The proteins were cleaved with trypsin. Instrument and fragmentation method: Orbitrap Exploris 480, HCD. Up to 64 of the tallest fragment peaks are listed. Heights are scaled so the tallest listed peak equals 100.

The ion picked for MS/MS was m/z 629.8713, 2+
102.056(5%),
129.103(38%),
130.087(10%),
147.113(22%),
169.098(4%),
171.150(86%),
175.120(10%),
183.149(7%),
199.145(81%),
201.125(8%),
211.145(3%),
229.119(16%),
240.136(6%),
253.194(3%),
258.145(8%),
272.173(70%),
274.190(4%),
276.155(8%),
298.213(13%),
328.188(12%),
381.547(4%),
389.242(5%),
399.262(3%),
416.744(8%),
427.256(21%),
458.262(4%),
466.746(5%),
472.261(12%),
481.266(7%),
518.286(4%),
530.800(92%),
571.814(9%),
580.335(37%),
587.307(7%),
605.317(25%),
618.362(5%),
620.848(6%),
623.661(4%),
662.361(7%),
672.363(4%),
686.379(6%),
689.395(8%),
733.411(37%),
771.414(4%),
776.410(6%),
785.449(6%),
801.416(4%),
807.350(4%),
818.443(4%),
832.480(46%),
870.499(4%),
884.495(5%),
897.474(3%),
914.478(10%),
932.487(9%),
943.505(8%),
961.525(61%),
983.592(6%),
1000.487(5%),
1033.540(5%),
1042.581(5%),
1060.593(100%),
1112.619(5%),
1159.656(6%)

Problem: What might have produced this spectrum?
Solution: {"VVVEVKSELEK": 0.99}

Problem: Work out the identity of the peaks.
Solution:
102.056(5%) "immonium E",
129.103(38%) "y1-H2O",
130.087(10%) "y1-NH3",
147.113(22%) "y1",
169.098(4%) "n/a",
171.150(86%) "a2",
175.120(10%) "n/a",
183.149(7%) "n/a",
199.145(81%) "b2",
201.125(8%) "int. VE-CO",
211.145(3%) "n/a",
229.119(16%) "int. VE",
240.136(6%) "n/a",
253.194(3%) "n/a",
258.145(8%) "y2-H2O",
272.173(70%) "n/a",
274.190(4%) "n/a",
276.155(8%) "y2",
298.213(13%) "b3",
328.188(12%) "int. VVE",
381.547(4%) "n/a",
389.242(5%) "y3",
399.262(3%) "a4",
416.744(8%) "y7 2+",
427.256(21%) "b4",
458.262(4%) "int. KSEL",
466.746(5%) "n/a",
472.261(12%) "y8-H2O 2+",
481.266(7%) "y8 2+",
518.286(4%) "y4",
530.800(92%) "y9 2+",
571.814(9%) "n/a",
580.335(37%) "y10 2+",
587.307(7%) "y5-H2O",
605.317(25%) "y5",
618.362(5%) "n/a",
620.848(6%) "n/a",
623.661(4%) "n/a",
662.361(7%) "n/a",
672.363(4%) "n/a",
686.379(6%) "n/a",
689.395(8%) "n/a",
733.411(37%) "y6",
771.414(4%) "n/a",
776.410(6%) "n/a",
785.449(6%) "n/a",
801.416(4%) "n/a",
807.350(4%) "n/a",
818.443(4%) "n/a",
832.480(46%) "y7",
870.499(4%) "b8",
884.495(5%) "n/a",
897.474(3%) "n/a",
914.478(10%) "n/a",
932.487(9%) "n/a",
943.505(8%) "y8-H2O",
961.525(61%) "y8",
983.592(6%) "n/a",
1000.487(5%) "n/a",
1033.540(5%) "n/a",
1042.581(5%) "y9-H2O",
1060.593(100%) "y9",
1112.619(5%) "b10",
1159.656(6%) "y10"

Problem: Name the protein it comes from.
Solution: TIGR00255 family protein (SAMN02745219_00478, A0A1M6BQM2, Desulfofundulus thermosubterraneus), residues 273 to 283.

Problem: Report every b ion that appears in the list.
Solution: b2, b3, b4, b8 and b10.

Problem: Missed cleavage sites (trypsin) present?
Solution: 1 altogether: after K6.

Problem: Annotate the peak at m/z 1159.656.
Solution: Identity of m/z 1159.656: y10 - the last 10 residues (VVEVKSELEK), charge 1+.